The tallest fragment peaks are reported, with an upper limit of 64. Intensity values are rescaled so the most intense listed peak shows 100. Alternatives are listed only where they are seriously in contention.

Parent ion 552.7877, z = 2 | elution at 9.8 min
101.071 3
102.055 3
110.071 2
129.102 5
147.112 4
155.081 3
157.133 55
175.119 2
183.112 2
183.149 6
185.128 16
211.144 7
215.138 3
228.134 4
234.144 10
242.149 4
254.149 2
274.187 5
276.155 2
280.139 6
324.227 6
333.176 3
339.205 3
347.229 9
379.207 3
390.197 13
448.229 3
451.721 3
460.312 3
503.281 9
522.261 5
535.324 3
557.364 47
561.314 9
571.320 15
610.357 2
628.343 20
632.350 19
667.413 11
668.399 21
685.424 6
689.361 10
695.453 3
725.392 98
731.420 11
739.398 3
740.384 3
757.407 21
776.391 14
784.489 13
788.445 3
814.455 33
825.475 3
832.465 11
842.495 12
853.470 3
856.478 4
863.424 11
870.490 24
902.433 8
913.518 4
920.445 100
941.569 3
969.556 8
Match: ALGSSWLGGEK
Estimated probability: 99%
PTMs: none
Theoretical neutral mass: 1103.5611 Da
Precursor mass error: -0.2 ppm
Cleavages seen: 9 of 10
Neutral mass: 1103.561 Da
Order not shown by the fragments: A1-L2
Labelled peaks:
- y9, 920.445
- a2, 157.133
- b2, 185.128
- y7, 776.391
- y4, 390.197
- y8, 863.424
- y6, 689.361
- y5, 503.281
- y9-H2O, 902.433
- y1-H2O, 129.102
- y1, 147.112
- int LGG, 228.134
- b3, 242.149
- immonium E, 102.055
- y9-H2O++, 451.721
- y3, 333.176
- y2, 276.155
Looks chimeric with: AAHPALAVTVPGPAEVR/3 at m/z 552.65, with y1 175.119, y2 274.187, b3 280.139, b5 448.229, b6 561.314, y5 571.320, y6 628.343, b7 632.350, y7 725.392, b8 731.420, b9 832.465

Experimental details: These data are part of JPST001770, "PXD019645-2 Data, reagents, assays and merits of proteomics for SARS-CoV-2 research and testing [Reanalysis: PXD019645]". Peptides were produced with trypsin as the protease. Which instrument? Orbitrap Fusion Lumos.